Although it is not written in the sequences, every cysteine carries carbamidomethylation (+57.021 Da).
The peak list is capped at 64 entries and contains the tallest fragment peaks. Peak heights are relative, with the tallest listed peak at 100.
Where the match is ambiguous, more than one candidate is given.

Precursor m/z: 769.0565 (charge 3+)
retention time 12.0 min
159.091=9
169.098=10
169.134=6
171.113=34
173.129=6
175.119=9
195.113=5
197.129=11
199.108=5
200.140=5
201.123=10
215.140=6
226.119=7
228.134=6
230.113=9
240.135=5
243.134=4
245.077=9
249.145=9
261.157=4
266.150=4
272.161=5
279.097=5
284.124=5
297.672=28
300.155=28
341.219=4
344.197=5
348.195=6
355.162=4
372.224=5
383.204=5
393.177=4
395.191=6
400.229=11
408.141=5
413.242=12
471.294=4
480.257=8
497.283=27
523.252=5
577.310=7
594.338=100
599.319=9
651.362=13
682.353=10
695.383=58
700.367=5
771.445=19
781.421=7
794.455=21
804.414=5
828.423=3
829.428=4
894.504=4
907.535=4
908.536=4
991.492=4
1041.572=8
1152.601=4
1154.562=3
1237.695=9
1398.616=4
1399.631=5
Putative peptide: AVELWTQYYDELVTPPPQR (very high)
Modified residues: none; Chemical formula: C107H157N25O32; Share of listed intensity explained: 76%; Precursor neutral mass: 2304.148 Da
Ion assignments: 594.338 [y5]; 695.383 [y6]; 171.113 [b2]; 300.155 [b3]; 297.672 [y5^2+]; 497.283 [y4]; 794.455 [y7]; 413.242 [b4]; 400.229 [y3]; 201.123 [int(VT)]; 682.353 [b6-H2O]; 175.119 [y1]; 230.113 [int(TQ)]; 245.077 [int(DE)]; 249.145 [y4^2+]; 599.319 [b5]; 159.091 [imm. W]; 480.257 [y4-NH3]; 577.310 [y5-NH3]; 226.119 [int(PQ)]; 173.129 [int(VT-CO)]; 348.195 [y6^2+]; 215.140 [int(EL-CO)]; 279.097 [int(YD)]; 1399.631 [b11 isotope]; 700.367 [b6]; 272.161 [a3]; 199.108 [int(TP)]; 408.141 [int(YDE)]; 195.113 [int(PP)]; 383.204 [y3-NH3]; 991.492 [b8]; 393.177 [int(TQY)]; 243.134 [int(EL)]; 1398.616 [b11]; 908.536 [y8 isotope]; 907.535 [y8]; 1154.562 [b9]; 828.423 [b7]

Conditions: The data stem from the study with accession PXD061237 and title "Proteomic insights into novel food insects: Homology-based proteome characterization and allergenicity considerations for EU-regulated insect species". Sample conditions: material: dried whole insect powder. Digestion was done with trypsin. Instrument: Q Exactive HF.